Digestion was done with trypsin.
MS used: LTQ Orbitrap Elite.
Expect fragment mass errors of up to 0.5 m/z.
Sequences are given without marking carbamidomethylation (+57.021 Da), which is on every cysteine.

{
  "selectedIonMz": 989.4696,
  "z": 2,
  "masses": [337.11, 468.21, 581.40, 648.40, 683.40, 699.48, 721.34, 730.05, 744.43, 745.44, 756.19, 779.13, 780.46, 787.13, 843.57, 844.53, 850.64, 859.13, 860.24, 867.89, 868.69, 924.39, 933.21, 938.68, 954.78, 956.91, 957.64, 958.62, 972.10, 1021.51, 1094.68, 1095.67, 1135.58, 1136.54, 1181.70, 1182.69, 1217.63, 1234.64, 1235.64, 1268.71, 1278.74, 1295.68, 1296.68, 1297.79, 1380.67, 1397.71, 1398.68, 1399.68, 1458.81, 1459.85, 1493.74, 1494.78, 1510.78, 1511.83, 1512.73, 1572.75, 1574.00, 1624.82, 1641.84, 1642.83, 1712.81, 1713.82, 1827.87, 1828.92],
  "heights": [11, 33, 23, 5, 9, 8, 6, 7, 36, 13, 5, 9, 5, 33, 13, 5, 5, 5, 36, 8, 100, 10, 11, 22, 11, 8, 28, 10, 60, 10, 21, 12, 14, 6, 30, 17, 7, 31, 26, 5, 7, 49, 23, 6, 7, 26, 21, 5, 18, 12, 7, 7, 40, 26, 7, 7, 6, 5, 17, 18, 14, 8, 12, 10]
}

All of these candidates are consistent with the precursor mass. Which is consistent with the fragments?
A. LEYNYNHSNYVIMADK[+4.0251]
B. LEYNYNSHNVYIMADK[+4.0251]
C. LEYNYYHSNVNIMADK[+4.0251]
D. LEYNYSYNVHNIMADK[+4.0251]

Best fit: B
Series b and y, matched ions: 24 for A, 27 for B, 19 for C and 19 for D.

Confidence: confident
Assignments: 337.11 y3; 468.21 y4; 581.40 y5; 648.40 y11^2; 683.40 b5; 699.48 b11^2; 730.05 y12^2; 744.43 y6; 745.44 y6 M+1; 756.19 b12^2; 780.46 b6-NH3; 787.13 y13^2; 843.57 y7; 844.53 y7 M+1; 868.69 y14^2; 933.21 y15^2; 957.64 y8; 958.62 y8 M+1; 1021.51 b8; 1094.68 y9; 1095.67 y9 M+1; 1135.58 b9; 1136.54 b9 M+1; 1181.70 y10; 1182.69 y10 M+1; 1217.63 b10-NH3; 1234.64 b10; 1235.64 b10 M+1; 1278.74 y11-NH3; 1295.68 y11; 1296.68 y11 M+1; 1380.67 b11-NH3; 1397.71 b11; 1398.68 b11 M+1; 1458.81 y12; 1459.85 y12 M+1; 1493.74 b12-NH3; 1494.78 b12-NH3 M+1; 1510.78 b12; 1511.83 b12 M+1; 1572.75 y13; 1624.82 b13-NH3; 1641.84 b13; 1642.83 b13 M+1; 1712.81 b14; 1713.82 b14 M+1; 1827.87 b15; 1828.92 b15 M+1